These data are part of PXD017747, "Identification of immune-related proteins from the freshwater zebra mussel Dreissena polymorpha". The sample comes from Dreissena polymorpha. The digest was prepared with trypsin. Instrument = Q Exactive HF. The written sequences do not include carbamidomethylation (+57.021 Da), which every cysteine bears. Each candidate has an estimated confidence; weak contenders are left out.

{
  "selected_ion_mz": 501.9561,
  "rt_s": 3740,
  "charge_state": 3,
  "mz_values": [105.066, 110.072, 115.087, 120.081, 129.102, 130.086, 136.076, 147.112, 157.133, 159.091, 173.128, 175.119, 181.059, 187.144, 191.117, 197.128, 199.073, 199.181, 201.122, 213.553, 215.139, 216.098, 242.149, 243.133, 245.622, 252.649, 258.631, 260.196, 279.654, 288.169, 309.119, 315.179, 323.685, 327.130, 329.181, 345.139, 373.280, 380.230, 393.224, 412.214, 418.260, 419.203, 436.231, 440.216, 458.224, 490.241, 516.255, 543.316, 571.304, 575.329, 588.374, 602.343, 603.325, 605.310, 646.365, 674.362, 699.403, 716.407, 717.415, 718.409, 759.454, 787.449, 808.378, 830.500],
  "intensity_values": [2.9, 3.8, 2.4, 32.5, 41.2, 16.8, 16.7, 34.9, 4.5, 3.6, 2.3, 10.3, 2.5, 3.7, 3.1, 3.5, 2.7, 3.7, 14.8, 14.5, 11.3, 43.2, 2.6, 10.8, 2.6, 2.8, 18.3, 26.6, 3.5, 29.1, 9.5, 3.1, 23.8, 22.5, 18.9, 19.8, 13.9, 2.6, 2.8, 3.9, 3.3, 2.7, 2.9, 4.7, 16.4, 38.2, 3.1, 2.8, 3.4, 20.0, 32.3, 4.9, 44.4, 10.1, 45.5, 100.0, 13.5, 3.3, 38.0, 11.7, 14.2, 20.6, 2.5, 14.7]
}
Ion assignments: y1 +K 147.112, y2 +L 260.196, y3 +I 373.280, y3^2 187.144, y5 +SQ 588.374, y6 +E 717.415, y7 +L 830.500, b4 490.241, b4^2 245.622, b5 +L 603.325, b6 +A 674.362, b7 +L 787.449, y1-H2O 129.102, y1-NH3 130.086, y6-H2O 699.403, a2 191.117, a5 575.329, a6 646.365, a7 759.454, int LE-CO 215.139, int SQ 216.098, int QI 242.149, int LE 243.133, int ESQ-H2O 327.130, int SQI 329.181, int ESQ 345.139, int FRD 419.203, int LESQ 458.224, imm F 120.081
Peptide matches: {"AFRDLALESQILK": "99%"}
Modified residues: none
Mass error: +0.5 ppm
Share of listed intensity explained: 75%
Bond coverage: 8 of 12
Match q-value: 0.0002
Stretches of unproven order: A1-D4, S9-Q10